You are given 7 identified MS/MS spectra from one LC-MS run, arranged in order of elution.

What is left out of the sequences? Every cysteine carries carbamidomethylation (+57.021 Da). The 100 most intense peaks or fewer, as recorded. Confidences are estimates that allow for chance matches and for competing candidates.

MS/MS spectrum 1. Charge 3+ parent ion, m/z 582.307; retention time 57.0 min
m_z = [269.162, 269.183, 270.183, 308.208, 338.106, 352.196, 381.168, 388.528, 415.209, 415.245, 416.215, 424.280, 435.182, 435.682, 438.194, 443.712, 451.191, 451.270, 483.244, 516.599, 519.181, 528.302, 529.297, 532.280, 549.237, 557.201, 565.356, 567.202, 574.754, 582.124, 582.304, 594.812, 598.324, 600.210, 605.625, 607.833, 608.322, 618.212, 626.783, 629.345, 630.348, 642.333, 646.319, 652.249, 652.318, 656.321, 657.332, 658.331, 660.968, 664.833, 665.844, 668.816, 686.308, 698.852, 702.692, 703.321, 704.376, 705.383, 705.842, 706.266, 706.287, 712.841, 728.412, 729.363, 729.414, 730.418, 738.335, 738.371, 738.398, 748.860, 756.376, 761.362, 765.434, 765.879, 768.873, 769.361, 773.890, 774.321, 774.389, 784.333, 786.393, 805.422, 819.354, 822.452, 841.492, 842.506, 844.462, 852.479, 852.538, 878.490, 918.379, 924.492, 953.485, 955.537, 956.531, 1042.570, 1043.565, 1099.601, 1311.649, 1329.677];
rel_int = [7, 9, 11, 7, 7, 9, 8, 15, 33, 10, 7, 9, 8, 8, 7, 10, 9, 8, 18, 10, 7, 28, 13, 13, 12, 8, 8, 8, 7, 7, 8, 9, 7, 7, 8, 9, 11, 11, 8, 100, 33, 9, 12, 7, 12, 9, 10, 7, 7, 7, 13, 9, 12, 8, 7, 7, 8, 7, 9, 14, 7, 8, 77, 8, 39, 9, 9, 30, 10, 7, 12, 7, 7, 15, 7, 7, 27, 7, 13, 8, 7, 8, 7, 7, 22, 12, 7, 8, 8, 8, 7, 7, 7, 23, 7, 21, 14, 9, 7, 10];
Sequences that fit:
1) VVAFDNGSNLVTLHMK | secure, 99%
Modifications: none | Bonds covered: 12 of 15 | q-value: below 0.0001 | Measured neutral mass: 1743.899 Da
Identified fragments: 415.209 is y3; 528.302 is y4; 629.345 is y5; 728.412 is y6; 841.492 is y7; 955.537 is y8; 1042.570 is y9; 1099.601 is y10; 664.833 is y12(2+); 738.371 is y13(2+); 773.890 is y14(2+); 270.183 is b3; 532.280 is b5; 646.319 is b6; 598.324 is y11-H2O(2+); 1311.649 is y12-NH3; 656.321 is y12-NH3(2+); 729.363 is y13-H2O(2+); 686.308 is b7-NH3; 582.304 is p(3+); 352.196 is int. TLH; 451.270 is int. VTLH; 416.215 is y3 isotope; 630.348 is y5 isotope; 729.414 is y6 isotope; 730.418 is y6 2nd isotope; 774.389 is y14(2+) isotope; 1043.565 is y9 isotope

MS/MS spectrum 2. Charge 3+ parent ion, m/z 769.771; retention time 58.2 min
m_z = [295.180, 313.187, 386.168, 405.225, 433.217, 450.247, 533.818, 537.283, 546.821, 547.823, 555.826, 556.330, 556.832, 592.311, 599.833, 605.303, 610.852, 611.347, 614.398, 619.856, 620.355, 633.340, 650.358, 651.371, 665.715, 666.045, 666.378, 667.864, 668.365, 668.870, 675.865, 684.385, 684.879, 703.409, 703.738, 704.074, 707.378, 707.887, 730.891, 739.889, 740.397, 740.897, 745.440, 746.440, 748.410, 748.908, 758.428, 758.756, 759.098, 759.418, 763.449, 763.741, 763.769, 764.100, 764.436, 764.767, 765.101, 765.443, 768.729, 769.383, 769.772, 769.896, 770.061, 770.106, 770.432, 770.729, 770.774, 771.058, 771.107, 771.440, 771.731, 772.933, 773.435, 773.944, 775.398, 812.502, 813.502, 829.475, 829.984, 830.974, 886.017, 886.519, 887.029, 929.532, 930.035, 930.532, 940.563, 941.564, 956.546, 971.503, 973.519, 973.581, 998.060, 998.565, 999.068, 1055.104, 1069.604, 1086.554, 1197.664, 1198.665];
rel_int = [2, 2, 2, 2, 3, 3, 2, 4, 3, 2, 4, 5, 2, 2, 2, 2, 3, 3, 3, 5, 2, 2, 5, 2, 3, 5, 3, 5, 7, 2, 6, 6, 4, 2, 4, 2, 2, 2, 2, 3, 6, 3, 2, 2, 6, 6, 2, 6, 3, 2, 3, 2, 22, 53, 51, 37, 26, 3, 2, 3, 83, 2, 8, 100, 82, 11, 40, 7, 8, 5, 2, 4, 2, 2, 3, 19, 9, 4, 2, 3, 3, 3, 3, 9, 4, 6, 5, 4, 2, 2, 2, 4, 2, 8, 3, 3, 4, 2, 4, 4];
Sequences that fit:
1) QALHSILPVHQEQPTLLNIR | probable, 90%
Modifications: none | Bonds covered: 6 of 19 | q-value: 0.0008 | Measured neutral mass: 2306.291 Da
Identified fragments: 772.933 is y13(2+); 829.475 is y14(2+); 886.017 is y15(2+); 929.532 is y16(2+); 998.060 is y17(2+); 665.715 is y17(3+); 703.409 is y18(3+); 313.187 is b3; 450.247 is b4; 537.283 is b5; 650.358 is b6; 763.449 is b7; 295.180 is b3-H2O; 433.217 is b4-NH3; 633.340 is b6-NH3; 745.440 is b7-H2O; 668.365 is b12-H2O(2+); 763.769 is p-H2O(3+); 764.100 is p-NH3(3+); 769.772 is p(3+); 386.168 is int. QEQ; 666.045 is y17(3+) isotope; 666.378 is y17(3+) 2nd isotope; 668.870 is b12-H2O(2+) isotope; 703.738 is y18(3+) isotope; 704.074 is y18(3+) 2nd isotope; 764.436 is p-NH3(3+) isotope; 764.767 is p-NH3(3+) 2nd isotope; 765.101 is p-NH3(3+) 3rd isotope; 770.106 is p(3+) isotope; 773.435 is y13(2+) isotope; 773.944 is y13(2+) 2nd isotope; 886.519 is y15(2+) isotope; 930.035 is y16(2+) isotope; 930.532 is y16(2+) 2nd isotope

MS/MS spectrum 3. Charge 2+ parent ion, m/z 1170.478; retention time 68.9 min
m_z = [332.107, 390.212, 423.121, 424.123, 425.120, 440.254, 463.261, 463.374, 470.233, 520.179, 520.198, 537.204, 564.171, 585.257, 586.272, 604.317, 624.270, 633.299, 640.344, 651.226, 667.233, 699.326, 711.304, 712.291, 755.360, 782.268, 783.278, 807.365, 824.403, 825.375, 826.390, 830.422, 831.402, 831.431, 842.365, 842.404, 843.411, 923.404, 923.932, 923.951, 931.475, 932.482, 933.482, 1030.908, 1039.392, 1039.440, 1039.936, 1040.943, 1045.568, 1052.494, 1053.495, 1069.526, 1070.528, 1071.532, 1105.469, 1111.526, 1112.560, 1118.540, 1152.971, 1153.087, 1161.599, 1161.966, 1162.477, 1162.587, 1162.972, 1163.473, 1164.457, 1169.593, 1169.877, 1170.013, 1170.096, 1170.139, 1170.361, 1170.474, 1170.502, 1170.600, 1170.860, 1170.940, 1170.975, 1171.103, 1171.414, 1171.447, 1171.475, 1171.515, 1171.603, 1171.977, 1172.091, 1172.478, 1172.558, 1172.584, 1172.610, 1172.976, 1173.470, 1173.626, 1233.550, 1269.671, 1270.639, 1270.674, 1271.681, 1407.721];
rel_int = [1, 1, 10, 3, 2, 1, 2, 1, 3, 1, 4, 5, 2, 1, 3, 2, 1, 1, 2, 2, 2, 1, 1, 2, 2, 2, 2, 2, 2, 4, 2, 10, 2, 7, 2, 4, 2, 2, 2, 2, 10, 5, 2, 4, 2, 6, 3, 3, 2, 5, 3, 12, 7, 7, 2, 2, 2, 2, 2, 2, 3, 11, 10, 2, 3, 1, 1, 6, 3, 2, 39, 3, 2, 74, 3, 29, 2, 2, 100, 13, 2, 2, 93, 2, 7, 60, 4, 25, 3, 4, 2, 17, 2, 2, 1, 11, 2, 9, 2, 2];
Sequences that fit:
1) MMCIMDSMNDNELDHLDGAK | probable, 90%
Modifications: only the fixed ones | Bonds covered: 7 of 19 | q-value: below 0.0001 | Measured neutral mass: 2338.941 Da
Identified fragments: 640.344 is y6; 755.360 is y7; 1111.526 is y10; 1039.440 is y18(2+); 423.121 is b3; 667.233 is b5; 782.268 is b6; 1030.908 is y18-NH3(2+); 1161.966 is p-NH3(2+); 1170.474 is p(2+); 424.123 is b3 isotope; 783.278 is b6 isotope; 1039.936 is y18(2+) isotope; 1162.477 is p-NH3(2+) isotope; 1162.972 is p-NH3(2+) 2nd isotope; 1163.473 is p-NH3(2+) 3rd isotope

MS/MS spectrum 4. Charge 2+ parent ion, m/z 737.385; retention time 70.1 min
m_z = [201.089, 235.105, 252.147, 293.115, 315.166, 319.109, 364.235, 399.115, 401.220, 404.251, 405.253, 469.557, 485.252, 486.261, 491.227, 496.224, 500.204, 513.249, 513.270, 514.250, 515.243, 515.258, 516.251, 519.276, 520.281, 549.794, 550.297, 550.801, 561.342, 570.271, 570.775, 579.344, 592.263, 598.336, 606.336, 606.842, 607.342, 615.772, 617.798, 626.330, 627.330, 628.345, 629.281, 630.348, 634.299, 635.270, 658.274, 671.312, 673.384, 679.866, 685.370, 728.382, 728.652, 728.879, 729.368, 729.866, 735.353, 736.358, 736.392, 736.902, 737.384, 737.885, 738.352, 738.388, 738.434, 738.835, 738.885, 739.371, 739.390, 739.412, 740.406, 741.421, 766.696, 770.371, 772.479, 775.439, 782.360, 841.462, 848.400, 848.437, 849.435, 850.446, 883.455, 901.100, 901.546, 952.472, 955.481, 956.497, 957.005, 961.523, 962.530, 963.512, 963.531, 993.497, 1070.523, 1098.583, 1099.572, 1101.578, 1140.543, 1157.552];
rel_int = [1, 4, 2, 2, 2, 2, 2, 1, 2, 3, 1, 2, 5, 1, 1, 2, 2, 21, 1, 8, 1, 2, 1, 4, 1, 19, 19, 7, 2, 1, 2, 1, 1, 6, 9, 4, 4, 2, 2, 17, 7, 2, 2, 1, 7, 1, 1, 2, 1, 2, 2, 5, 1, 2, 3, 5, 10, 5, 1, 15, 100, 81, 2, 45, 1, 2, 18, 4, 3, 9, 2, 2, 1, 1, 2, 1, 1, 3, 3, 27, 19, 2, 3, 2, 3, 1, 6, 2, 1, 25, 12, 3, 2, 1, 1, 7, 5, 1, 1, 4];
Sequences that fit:
1) DFLHIITDDSVAK | secure, 99%
Modifications: none | Bonds covered: 10 of 12 | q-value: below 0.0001 | Measured neutral mass: 1472.755 Da
Identified fragments: 404.251 is y4; 519.276 is y5; 634.299 is y6; 735.353 is y7; 848.437 is y8; 961.523 is y9; 1098.583 is y10; 549.794 is y10(2+); 606.336 is y11(2+); 679.866 is y12(2+); 513.249 is b4; 626.330 is b5; 739.412 is b6; 955.481 is b8; 1070.523 is b9; 1157.552 is b10; 570.271 is b10-H2O(2+); 235.105 is a2; 485.252 is a4; 598.336 is a5; 728.382 is p-H2O(2+); 737.384 is p(2+); 364.235 is int. LHI; 405.253 is y4 isotope; 514.250 is b4 isotope; 515.258 is b4 2nd isotope; 520.281 is y5 isotope; 550.297 is y10(2+) isotope; 550.801 is y10(2+) 2nd isotope; 570.775 is b10-H2O(2+) isotope; 606.842 is y11(2+) isotope; 607.342 is y11(2+) 2nd isotope; 627.330 is b5 isotope; 728.879 is p-H2O(2+) isotope; 736.358 is y7 isotope; 737.885 is p(2+) isotope; 738.388 is p(2+) 2nd isotope; 738.885 is p(2+) 3rd isotope; 849.435 is y8 isotope; 962.530 is y9 isotope; 963.531 is y9 2nd isotope

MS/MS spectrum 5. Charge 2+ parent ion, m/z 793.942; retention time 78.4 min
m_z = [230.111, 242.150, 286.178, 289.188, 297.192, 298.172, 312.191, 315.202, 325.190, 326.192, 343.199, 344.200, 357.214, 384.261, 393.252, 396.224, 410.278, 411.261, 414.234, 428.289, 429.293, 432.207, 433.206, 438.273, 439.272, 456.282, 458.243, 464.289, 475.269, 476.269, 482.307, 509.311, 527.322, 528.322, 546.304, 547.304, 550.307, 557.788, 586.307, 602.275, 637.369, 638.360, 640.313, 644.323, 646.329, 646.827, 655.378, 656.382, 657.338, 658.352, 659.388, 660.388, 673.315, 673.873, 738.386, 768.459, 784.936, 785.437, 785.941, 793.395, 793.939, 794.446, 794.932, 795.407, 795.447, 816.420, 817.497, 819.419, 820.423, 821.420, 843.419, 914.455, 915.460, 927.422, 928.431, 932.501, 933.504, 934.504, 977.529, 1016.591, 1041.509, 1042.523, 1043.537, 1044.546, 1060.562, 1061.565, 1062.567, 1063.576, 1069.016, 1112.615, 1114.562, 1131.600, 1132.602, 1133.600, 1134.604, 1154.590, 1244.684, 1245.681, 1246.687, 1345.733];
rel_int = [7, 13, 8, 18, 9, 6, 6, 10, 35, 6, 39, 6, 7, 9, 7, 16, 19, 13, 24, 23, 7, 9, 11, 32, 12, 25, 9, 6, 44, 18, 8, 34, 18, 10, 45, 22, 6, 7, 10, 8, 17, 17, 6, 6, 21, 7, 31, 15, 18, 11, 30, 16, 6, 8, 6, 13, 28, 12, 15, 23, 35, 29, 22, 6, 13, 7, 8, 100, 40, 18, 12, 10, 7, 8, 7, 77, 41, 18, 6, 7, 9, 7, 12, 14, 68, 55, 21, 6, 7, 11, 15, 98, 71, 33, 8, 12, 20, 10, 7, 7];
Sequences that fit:
1) LGATLAQLCLAWAAK | secure, 99%
Modifications: only the fixed ones | Bonds covered: 10 of 14 | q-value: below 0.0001 | Measured neutral mass: 1585.869 Da
Identified fragments: 289.188 is y3; 475.269 is y4; 546.304 is y5; 659.388 is y6; 819.419 is y7; 932.501 is y8; 1060.562 is y9; 1131.600 is y10; 1244.684 is y11; 1345.733 is y12; 242.150 is b3; 343.199 is b4; 456.282 is b5; 527.322 is b6; 655.378 is b7; 768.459 is b8; 1112.615 is b11; 458.243 is y4-NH3; 1043.537 is y9-NH3; 557.788 is y10-NH3(2+); 325.190 is b4-H2O; 438.273 is b5-H2O; 509.311 is b6-H2O; 637.369 is b7-H2O; 315.202 is a4; 428.289 is a5; 784.936 is p-H2O(2+); 793.939 is p(2+); 286.178 is int. ATL; 357.214 is int. ATLA; 414.234 is int. TLAQ; 326.192 is b4-H2O isotope; 344.200 is b4 isotope; 429.293 is a5 isotope; 439.272 is b5-H2O isotope; 476.269 is y4 isotope; 528.322 is b6 isotope; 547.304 is y5 isotope; 656.382 is b7 isotope; 660.388 is y6 isotope; 785.437 is p-H2O(2+) isotope; 785.941 is p-H2O(2+) 2nd isotope; 794.446 is p(2+) isotope; 820.423 is y7 isotope; 821.420 is y7 2nd isotope; 933.504 is y8 isotope; 934.504 is y8 2nd isotope; 1044.546 is y9-NH3 isotope; 1061.565 is y9 isotope; 1062.567 is y9 2nd isotope; 1063.576 is y9 3rd isotope; 1132.602 is y10 isotope; 1133.600 is y10 2nd isotope; 1134.604 is y10 3rd isotope; 1245.681 is y11 isotope; 1246.687 is y11 2nd isotope

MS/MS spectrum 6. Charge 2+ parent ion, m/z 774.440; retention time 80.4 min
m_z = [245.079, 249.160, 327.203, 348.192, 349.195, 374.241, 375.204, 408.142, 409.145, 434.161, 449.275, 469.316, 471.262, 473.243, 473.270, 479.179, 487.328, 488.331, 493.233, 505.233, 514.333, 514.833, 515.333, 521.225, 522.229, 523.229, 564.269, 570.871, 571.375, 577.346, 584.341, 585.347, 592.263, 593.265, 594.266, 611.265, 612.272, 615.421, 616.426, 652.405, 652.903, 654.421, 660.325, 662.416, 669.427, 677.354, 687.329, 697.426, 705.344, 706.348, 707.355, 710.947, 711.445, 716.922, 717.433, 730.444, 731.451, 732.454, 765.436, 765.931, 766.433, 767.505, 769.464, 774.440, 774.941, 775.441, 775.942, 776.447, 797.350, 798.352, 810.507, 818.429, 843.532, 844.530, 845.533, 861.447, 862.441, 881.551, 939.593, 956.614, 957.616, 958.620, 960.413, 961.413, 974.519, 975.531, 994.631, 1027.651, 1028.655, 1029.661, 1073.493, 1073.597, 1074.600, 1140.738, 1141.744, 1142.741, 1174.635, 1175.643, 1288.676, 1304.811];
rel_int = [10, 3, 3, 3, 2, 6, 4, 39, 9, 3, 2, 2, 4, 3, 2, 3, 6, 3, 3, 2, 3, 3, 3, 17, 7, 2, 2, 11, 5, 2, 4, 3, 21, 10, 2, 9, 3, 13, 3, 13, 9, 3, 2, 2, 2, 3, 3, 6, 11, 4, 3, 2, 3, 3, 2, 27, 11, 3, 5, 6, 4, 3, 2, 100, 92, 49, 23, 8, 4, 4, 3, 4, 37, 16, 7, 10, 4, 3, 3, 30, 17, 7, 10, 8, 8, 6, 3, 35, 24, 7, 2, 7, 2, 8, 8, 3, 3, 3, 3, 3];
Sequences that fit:
1) DEYLALLDKLNIK | secure, 99%
Modifications: none | Bonds covered: 11 of 12 | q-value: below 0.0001 | Measured neutral mass: 1546.865 Da
Identified fragments: 374.241 is y3; 487.328 is y4; 615.421 is y5; 730.444 is y6; 843.532 is y7; 956.614 is y8; 1027.651 is y9; 514.333 is y9(2+); 1140.738 is y10; 570.871 is y10(2+); 652.405 is y11(2+); 716.922 is y12(2+); 245.079 is b2; 408.142 is b3; 521.225 is b4; 592.263 is b5; 705.344 is b6; 818.429 is b7; 1174.635 is b10; 1288.676 is b11; 469.316 is y4-H2O; 939.593 is y8-NH3; 687.329 is b6-H2O; 493.233 is a4; 564.269 is a5; 677.354 is a6; 765.436 is p-H2O(2+); 765.931 is p-NH3(2+); 774.440 is p(2+); 348.192 is int. YLA; 409.145 is b3 isotope; 488.331 is y4 isotope; 514.833 is y9(2+) isotope; 515.333 is y9(2+) 2nd isotope; 522.229 is b4 isotope; 523.229 is b4 2nd isotope; 571.375 is y10(2+) isotope; 593.265 is b5 isotope; 594.266 is b5 2nd isotope; 616.426 is y5 isotope; 652.903 is y11(2+) isotope; 706.348 is b6 isotope; 707.355 is b6 2nd isotope; 731.451 is y6 isotope; 732.454 is y6 2nd isotope; 766.433 is p-NH3(2+) isotope; 774.941 is p(2+) isotope; 775.441 is p(2+) 2nd isotope; 775.942 is p(2+) 3rd isotope; 844.530 is y7 isotope; 845.533 is y7 2nd isotope; 957.616 is y8 isotope; 958.620 is y8 2nd isotope; 1028.655 is y9 isotope; 1029.661 is y9 2nd isotope; 1141.744 is y10 isotope; 1142.741 is y10 2nd isotope; 1175.643 is b10 isotope

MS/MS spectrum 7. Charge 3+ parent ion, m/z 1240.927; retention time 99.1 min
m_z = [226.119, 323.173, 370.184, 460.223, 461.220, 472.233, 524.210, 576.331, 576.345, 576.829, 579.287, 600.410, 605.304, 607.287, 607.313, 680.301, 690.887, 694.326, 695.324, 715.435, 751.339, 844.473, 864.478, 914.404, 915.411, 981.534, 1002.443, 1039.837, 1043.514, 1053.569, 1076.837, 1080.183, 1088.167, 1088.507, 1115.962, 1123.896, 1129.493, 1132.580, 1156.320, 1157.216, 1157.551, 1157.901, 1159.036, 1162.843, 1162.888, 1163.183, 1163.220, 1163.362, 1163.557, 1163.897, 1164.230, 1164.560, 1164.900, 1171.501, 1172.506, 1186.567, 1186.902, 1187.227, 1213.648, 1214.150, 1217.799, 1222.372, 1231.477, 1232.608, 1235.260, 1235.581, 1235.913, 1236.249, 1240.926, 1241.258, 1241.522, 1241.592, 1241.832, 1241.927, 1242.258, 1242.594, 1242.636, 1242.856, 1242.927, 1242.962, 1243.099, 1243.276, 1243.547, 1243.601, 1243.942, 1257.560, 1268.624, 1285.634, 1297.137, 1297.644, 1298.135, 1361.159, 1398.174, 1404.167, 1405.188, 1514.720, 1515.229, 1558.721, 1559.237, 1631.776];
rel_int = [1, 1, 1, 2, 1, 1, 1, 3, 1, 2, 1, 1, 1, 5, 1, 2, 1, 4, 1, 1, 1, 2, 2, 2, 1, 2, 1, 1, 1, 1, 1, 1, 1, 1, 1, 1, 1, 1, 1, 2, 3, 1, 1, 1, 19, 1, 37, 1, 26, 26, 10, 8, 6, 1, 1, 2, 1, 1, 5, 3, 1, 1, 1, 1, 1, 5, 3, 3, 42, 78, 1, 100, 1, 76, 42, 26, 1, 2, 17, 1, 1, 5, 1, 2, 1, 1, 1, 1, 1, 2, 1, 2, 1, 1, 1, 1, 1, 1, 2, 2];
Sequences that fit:
1) YAPQFSGYSQQDSQEFMSFLLDGLHEDLNLIK | probable, 90%
Modifications: none | Bonds covered: 14 of 31 | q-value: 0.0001 | Measured neutral mass: 3719.759 Da
Identified fragments: 600.410 is y5; 715.435 is y6; 844.473 is y7; 981.534 is y8; 576.331 is y10(2+); 1232.608 is y21(2+); 1404.167 is y24(2+); 1162.888 is y30(3+); 1186.567 is y31(3+); 460.223 is b4; 607.287 is b5; 694.326 is b6; 751.339 is b7; 914.404 is b8; 1129.493 is b10; 1257.560 is b11; 1235.260 is p-NH3(3+); 1240.926 is p(3+); 680.301 is int. PQFSGY; 576.829 is y10(2+) isotope; 695.324 is b6 isotope; 915.411 is b8 isotope; 1163.220 is y30(3+) isotope; 1163.557 is y30(3+) 2nd isotope; 1163.897 is y30(3+) 3rd isotope; 1186.902 is y31(3+) isotope; 1187.227 is y31(3+) 2nd isotope; 1241.258 is p(3+) isotope; 1241.592 is p(3+) 2nd isotope; 1241.927 is p(3+) 3rd isotope

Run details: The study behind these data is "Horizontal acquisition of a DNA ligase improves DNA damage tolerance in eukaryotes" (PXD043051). The sample derives from Adineta vaga. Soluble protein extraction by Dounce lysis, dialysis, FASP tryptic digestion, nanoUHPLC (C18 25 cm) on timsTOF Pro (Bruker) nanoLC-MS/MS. Digest: trypsin. The data come from timsTOF Pro.